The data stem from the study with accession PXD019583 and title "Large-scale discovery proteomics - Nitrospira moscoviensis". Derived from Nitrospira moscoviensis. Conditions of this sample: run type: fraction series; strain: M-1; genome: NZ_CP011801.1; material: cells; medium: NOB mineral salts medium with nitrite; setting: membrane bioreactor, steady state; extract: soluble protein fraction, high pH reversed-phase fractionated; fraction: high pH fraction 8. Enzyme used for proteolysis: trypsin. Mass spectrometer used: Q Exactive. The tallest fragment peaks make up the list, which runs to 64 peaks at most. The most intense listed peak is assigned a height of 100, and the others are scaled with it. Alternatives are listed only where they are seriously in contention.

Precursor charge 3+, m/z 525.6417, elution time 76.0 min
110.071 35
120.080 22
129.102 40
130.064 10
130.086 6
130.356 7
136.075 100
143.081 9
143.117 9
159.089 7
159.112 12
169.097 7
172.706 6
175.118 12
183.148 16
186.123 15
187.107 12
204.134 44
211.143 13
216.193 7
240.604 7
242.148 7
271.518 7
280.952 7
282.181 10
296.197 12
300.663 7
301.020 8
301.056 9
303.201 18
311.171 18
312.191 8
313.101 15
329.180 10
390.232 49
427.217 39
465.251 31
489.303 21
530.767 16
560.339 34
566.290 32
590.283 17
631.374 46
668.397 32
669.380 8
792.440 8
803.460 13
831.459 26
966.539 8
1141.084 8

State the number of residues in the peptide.
The peptide has 15 residues.

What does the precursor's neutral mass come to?
1573.903 Da, calculated as (m/z − 1.00728) × 3.

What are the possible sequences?
KLPLTDYLAAVSVGK
Reliability: 0.99

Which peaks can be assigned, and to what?
204.134 y2 +GK, 303.201 y3 +V, 390.232 y4 +S, 489.303 y5 +V, 560.339 y6 +A, 631.374 y7 +A, 668.397 b6, 831.459 b7 +Y, 129.102 y1-H2O, 130.086 y1-NH3, 186.123 y2-H2O, 187.107 y2-NH3, 803.460 a7, 143.081 internal-AA, 183.148 internal-LP-CO, 211.143 internal-LP, 242.148 internal-AAV, 312.191 internal-PLT, 329.180 internal-AAVS, 427.217 internal-PLTD, 590.283 internal-PLTDY, 136.075 immonium Y

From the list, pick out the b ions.
b6 and b7.